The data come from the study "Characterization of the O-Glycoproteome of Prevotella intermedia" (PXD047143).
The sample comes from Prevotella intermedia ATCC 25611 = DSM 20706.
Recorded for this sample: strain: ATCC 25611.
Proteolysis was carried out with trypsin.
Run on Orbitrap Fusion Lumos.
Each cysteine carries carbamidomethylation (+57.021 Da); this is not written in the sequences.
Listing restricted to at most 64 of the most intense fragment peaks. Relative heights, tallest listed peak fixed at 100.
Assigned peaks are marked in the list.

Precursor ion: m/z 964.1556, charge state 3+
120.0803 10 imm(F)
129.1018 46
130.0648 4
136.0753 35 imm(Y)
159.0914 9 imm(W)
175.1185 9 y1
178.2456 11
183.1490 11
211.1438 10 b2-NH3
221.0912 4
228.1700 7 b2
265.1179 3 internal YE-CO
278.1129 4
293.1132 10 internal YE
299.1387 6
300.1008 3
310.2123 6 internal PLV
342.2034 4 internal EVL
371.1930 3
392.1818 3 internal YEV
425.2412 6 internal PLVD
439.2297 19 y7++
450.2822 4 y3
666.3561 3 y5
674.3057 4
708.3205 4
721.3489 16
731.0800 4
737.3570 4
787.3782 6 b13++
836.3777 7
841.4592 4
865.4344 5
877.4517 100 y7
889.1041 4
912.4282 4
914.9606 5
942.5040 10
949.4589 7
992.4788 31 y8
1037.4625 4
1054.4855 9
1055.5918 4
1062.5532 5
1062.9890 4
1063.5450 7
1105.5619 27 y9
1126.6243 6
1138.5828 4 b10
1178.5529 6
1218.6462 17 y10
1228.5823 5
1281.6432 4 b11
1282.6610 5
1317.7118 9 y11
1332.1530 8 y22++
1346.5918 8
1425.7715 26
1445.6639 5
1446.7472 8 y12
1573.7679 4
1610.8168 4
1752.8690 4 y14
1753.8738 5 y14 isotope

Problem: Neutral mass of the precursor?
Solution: 2889.445 Da, which is the difference m/z − 1.00728 multiplied by 3.

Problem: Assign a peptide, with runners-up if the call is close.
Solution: VKPLVDENGWE(+14.02)YEVLLDPNSEFKR 0.85

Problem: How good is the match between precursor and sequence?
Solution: That is an error of -3.4 ppm, since the calculated m/z is 964.1589.

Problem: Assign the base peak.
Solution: m/z 877.4517: y7, the last 7 residues (PNSEFKR), charge 1+.